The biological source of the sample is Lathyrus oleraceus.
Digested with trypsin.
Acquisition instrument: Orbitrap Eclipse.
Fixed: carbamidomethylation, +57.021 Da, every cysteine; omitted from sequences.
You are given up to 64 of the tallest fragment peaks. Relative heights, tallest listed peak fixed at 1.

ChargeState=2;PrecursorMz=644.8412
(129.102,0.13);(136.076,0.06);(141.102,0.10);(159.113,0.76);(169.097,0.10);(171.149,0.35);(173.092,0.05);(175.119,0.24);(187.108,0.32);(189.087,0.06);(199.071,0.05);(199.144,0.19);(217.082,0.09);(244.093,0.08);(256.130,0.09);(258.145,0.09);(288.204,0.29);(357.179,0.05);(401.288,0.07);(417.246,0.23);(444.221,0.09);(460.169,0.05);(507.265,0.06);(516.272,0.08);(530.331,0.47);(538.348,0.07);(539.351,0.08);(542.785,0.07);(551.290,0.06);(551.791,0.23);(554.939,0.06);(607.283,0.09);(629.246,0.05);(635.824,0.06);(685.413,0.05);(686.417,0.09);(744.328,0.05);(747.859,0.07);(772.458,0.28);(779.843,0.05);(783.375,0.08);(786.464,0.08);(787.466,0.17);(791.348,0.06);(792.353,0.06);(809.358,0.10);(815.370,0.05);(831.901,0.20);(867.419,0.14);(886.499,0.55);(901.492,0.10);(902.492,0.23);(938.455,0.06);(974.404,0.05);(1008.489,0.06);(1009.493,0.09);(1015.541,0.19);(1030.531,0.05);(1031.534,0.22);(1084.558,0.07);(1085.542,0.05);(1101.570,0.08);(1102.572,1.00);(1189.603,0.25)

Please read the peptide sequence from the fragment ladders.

The uncharged mass of the precursor at m/z 644.8412 (2+) is 1287.668 Da.

y ladder, read from the C-terminal end, beginning with water plus a proton (19.018):
y1 175.119: +156.101 = R
y2 288.204: +113.085 = L/I
y3 417.246: +129.042 = E
y4 530.331: +113.085 = L/I
y6 772.458: +242.127 = a gap that fits E + L/I, or K + N (order open)
y7 886.499: +114.041 = N
y8 1015.541: +129.042 = E
y9 1102.572: +87.031 = S
y10 1189.603: +87.031 = S
Subtract the last y ion from the whole peptide (MH+): 99.07 = V

So far the sequence reads VSSEN<gap 242.127>LELR, with masses in place of the unread parts. L = Leu or Ile.

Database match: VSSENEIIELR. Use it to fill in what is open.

EI weighs 242.127, for the gap of 242.127.
The whole peptide comes to 1287.667 Da, against 1287.668 measured.

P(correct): 99%
Assigned peaks:
1102.572	y9
159.113	a2
886.499	y7
530.331	y4
187.108	b2
288.204	y2
772.458	y6
1189.603	y10
175.119	y1
551.791	y9²⁺
417.246	y3
1015.541	y8
169.097	b2-H2O
256.130	b3-H2O
217.082	int(SE)
244.093	int(EN)
542.785	y9-H2O²⁺
1084.558	y9-H2O
189.087	int(SE-CO)
357.179	int(NEI)
199.071	int(SE-H2O)
460.169	int(SENE)
1085.542	y9-NH3
629.246	b6-NH3
Probably co-isolated: SVAEDTFHIIR [z=2] - b3 258.145, y3 401.288, y4 538.348, y5 685.413, y6 786.464, y7 901.492, y8 1030.531, y9 1101.570